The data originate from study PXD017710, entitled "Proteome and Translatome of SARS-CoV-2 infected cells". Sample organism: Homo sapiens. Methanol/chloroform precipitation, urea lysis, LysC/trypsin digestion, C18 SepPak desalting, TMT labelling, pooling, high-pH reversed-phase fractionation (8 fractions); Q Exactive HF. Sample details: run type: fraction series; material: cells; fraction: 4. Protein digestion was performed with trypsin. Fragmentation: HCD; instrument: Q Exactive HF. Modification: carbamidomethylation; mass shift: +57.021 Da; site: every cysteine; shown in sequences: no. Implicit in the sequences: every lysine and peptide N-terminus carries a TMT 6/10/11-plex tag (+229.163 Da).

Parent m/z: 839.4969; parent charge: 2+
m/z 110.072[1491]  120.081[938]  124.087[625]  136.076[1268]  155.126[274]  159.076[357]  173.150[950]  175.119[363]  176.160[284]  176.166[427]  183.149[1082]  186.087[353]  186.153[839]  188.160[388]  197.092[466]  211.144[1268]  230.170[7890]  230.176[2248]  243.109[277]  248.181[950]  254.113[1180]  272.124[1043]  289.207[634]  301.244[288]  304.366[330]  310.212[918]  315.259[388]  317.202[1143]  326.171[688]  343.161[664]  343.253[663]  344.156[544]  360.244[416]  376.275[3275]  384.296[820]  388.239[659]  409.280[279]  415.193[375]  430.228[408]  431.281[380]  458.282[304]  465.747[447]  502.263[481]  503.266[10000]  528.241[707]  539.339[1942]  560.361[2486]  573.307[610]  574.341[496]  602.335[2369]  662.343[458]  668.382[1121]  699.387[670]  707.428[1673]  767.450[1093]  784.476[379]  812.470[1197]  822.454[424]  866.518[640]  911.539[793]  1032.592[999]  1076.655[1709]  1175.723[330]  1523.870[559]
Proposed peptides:
* SADVPLVVEYK - 99%
Modified residues: only the fixed ones | Theoretical neutral mass: 1676.9755 Da | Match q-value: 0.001 | Order not fixed by the main ion series: none
Annotated peaks:
m/z 110.072[1491](unassigned)  120.081[938](unassigned)  124.087[625](unassigned)  136.076[1268](Imm-Y)  155.126[274](unassigned)  159.076[357](unassigned)  173.150[950](unassigned)  175.119[363](unassigned)  176.160[284](unassigned)  176.166[427](unassigned)  183.149[1082](internal-PL-CO)  186.087[353](unassigned)  186.153[839](unassigned)  188.160[388](unassigned)  197.092[466](unassigned)  211.144[1268](internal-PL)  230.170[7890](tag ion)  230.176[2248](unassigned)  243.109[277](unassigned)  248.181[950](unassigned)  254.113[1180](unassigned)  272.124[1043](unassigned)  289.207[634](a1+)  301.244[288](unassigned)  304.366[330](unassigned)  310.212[918](internal-VPL)  315.259[388](unassigned)  317.202[1143](b1+)  326.171[688](unassigned)  343.161[664](unassigned)  343.253[663](unassigned)  344.156[544](unassigned)  360.244[416](a2+)  376.275[3275](y1+)  384.296[820](unassigned)  388.239[659](b2+)  409.280[279](internal-VPLV)  415.193[375](unassigned)  430.228[408](unassigned)  431.281[380](unassigned)  458.282[304](unassigned)  465.747[447](unassigned)  502.263[481](unassigned)  503.266[10000](b3+)  528.241[707](unassigned)  539.339[1942](y2+)  560.361[2486](unassigned)  573.307[610](unassigned)  574.341[496](a4+)  602.335[2369](b4+)  662.343[458](unassigned)  668.382[1121](y3+)  699.387[670](b5+)  707.428[1673](unassigned)  767.450[1093](y4+)  784.476[379](a6+)  812.470[1197](b6+)  822.454[424](unassigned)  866.518[640](y5+)  911.539[793](b7+)  1032.592[999](unassigned)  1076.655[1709](y7+)  1175.723[330](y8+)  1523.870[559](unassigned)